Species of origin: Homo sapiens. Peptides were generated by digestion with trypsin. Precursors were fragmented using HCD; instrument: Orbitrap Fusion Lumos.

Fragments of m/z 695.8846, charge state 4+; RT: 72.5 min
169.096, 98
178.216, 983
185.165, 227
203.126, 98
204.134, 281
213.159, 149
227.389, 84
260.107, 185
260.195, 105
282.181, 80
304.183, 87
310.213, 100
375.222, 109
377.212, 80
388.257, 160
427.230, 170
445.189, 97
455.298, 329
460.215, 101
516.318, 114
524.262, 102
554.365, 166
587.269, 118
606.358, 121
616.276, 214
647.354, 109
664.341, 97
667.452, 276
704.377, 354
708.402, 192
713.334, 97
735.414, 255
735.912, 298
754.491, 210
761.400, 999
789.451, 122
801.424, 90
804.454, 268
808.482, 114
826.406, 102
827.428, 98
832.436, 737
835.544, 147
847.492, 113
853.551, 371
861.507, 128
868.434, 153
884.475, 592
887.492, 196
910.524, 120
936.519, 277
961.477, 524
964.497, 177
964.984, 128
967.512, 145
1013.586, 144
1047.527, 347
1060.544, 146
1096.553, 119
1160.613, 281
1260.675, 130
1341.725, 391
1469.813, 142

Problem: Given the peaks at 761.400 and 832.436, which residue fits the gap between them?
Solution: Observed difference: 71.036. Matching residue: alanine (A). Residue mass: 71.037.

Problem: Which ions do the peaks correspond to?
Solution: [(204.134, "y2 +GK"), (388.257, "y4 +AL"), (516.318, "y5 +Q"), (647.354, "y6 +M"), (704.377, "y7 +G"), (761.400, "y8 +G"), (832.436, "y9 +A"), (961.477, "y10 +E"), (1060.544, "y11 +V"), (1341.725, "y14 +PAI"), (1469.813, "y15 +K"), (735.414, "y15²⁺"), (884.475, "y18²⁺ +PSN"), (964.497, "y19²⁺ +C(cam)"), (213.159, "b2 +VL"), (455.298, "b3 +K(gg)"), (554.365, "b4 +V"), (667.452, "b5 +L"), (754.491, "b6 +S"), (853.551, "b7 +V"), (1013.586, "b8 +C(cam)"), (804.454, "b14²⁺"), (910.524, "b16²⁺ +IV"), (827.428, "y17-NH3²⁺"), (835.544, "b7-H2O"), (185.165, "a2"), (169.096, "PA internal"), (260.107, "VC(cam) internal"), (282.181, "PAI internal"), (427.230, "PSNK internal"), (735.912, "y15²⁺ 13C")]

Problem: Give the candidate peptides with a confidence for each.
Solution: VLK(gg)VLSVC(cam)PSNKPAIVEAGGMQALGK
Est. probability: 99%

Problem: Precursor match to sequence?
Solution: The theoretical m/z is 695.8845, which gives an error of +0.2 ppm.

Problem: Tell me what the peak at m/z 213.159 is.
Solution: The identity of the m/z 213.159 peak is b2: the first 2 residues (VL), charge 1+.

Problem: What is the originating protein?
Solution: Junction plakoglobin (JUP, P14923), residues 334 to 359.

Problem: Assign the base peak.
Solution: m/z 761.400 is identified as y8, representing the last 8 residues (GGMQALGK), charge 1+.